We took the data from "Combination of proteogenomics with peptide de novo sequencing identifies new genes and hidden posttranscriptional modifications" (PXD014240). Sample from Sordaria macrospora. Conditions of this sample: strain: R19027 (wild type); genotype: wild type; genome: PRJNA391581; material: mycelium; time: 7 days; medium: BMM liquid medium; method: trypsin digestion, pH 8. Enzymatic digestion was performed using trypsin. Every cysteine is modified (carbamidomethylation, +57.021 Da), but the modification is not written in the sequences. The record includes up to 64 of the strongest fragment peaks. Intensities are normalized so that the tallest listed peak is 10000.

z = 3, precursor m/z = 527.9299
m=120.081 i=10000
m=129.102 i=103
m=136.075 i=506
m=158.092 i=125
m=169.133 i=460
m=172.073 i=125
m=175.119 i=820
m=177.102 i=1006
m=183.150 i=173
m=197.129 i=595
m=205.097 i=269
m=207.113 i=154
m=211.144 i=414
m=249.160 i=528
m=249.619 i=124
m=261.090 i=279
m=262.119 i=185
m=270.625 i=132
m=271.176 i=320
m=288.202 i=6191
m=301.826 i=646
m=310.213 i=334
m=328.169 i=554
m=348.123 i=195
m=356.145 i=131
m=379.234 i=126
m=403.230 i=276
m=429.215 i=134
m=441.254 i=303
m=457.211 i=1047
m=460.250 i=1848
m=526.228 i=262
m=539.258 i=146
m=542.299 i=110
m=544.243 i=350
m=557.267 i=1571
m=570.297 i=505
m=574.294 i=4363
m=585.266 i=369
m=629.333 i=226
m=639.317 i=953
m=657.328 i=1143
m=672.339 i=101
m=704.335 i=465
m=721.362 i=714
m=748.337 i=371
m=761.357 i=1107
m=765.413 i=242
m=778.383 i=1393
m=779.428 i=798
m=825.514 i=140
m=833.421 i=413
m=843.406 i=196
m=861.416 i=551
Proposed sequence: LPVMESFGFNGDLR - 0.99
Chemical formula: C71H108N18O21S
Precursor mass error: +1.4 ppm
Share of listed intensity explained: 89%
Protein's organism: Sordaria macrospora
Residues the ladder does not order: L1-P2
What each peak is: 120.081: immonium F, 158.092: y1-NH3, 169.133: int(PV-CO), 172.073: int(NG), 175.119: y1, 177.102: int(FG-CO), 183.150: a2, 197.129: int(PV), 205.097: int(FG), 211.144: b2, 261.090: int(ME), 262.119: int(FN), 271.176: y2-NH3, 288.202: y2, 310.213: b3, 328.169: int(PVM), 348.123: int(MES), 403.230: y3, 441.254: b4, 457.211: int(PVME), 460.250: y4, 542.299: a5, 544.243: int(PVMES), 557.267: y5-NH3, 570.297: b5, 574.294: y5, 629.333: a6, 639.317: b6-H2O, 657.328: b6, 704.335: y6-NH3, 721.362: y6, 761.357: y7-NH3, 778.383: y7, 833.421: a8, 843.406: b8-H2O, 861.416: b8